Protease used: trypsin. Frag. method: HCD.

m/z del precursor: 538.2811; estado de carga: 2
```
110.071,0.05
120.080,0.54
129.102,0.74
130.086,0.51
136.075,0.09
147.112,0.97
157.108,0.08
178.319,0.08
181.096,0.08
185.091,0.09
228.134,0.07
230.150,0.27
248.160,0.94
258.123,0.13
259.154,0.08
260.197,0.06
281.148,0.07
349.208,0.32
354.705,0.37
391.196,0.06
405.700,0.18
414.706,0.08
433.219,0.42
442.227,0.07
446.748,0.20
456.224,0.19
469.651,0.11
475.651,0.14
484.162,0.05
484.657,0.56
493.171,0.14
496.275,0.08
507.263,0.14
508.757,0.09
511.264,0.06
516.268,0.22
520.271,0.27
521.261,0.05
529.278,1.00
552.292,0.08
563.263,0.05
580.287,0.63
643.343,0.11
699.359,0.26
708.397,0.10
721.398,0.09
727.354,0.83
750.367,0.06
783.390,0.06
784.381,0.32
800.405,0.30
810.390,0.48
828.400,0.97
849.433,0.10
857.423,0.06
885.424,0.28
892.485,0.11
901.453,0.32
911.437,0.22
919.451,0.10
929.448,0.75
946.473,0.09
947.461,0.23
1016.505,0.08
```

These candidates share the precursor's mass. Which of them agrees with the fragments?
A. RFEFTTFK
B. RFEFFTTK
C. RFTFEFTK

Answer B: RFEFFTTK.

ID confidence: 0.99
Annotation: imm. F (120.080), y1-H2O (129.102), y1-NH3 (130.086), y1 (147.112), y2-H2O (230.150), y2 (248.160), y3 (349.208), b6-H2O++ (405.700), b6++ (414.706), b3 (433.219), b7-H2O++ (456.224), y4 (496.275), p-H2O++ (529.278), a4 (552.292), b4-NH3 (563.263), b4 (580.287), y5 (643.343), a5 (699.359), b5 (727.354), a6 (800.405), b6-H2O (810.390), b6 (828.400), a7 (901.453), b7-H2O (911.437), y7 (919.451), b7 (929.448)